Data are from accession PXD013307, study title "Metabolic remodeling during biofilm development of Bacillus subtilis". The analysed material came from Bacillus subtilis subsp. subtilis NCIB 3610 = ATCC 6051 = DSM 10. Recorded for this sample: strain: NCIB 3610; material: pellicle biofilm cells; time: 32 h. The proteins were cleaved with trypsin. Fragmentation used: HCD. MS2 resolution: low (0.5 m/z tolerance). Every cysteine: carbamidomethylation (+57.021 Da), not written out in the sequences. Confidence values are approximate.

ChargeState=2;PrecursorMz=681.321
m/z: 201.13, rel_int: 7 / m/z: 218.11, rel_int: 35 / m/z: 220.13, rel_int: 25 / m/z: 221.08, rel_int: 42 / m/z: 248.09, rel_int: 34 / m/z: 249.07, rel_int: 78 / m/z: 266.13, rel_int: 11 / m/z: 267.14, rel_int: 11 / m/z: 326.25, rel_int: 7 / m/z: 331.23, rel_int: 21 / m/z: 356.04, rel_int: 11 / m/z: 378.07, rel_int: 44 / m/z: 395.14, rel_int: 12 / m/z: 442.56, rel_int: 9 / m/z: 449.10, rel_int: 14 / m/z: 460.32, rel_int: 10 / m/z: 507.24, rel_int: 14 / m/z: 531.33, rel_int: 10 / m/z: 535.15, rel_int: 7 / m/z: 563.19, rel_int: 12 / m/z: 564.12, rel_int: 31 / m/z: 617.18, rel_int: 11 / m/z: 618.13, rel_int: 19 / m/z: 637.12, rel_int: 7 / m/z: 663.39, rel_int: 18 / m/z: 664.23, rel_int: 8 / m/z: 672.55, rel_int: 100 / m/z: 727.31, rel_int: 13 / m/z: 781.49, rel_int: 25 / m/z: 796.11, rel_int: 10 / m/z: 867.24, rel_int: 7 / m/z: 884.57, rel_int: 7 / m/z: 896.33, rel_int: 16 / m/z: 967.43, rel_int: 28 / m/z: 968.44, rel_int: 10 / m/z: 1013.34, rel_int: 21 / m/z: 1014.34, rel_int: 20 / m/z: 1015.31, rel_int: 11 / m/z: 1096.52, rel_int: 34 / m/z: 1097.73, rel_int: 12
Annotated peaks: 218.11 y2, 331.23 y3, 460.32 y4, 531.33 y5, 781.49 y7, 896.33 y8, 967.43 y9, 1096.52 y10, 617.18 y11^2, 266.13 b2, 395.14 b3, 201.13 y2-17, 248.09 b2-18, 249.07 b2-17, 378.07 b3-17, 449.10 b4-17, 563.19 b5-18, 564.12 b5-17, 727.31 b6-17, 1013.34 b9-18, 672.55 prec-18^2, 968.44 y9 isotope
First choice: QHEADYSAELAK (confidence 0.99)
Elemental formula: C58H88N16O22
Intensity explained: 70%
Bond coverage: 9 of 11
Source protein: Endospore coat-associated protein YheC (yheC, O07544)
Position in protein: 12-23
Species: Bacillus subtilis
Measured neutral mass: 1360.627 Da
Order not fixed by the main ion series: Y6-S7, A11-K12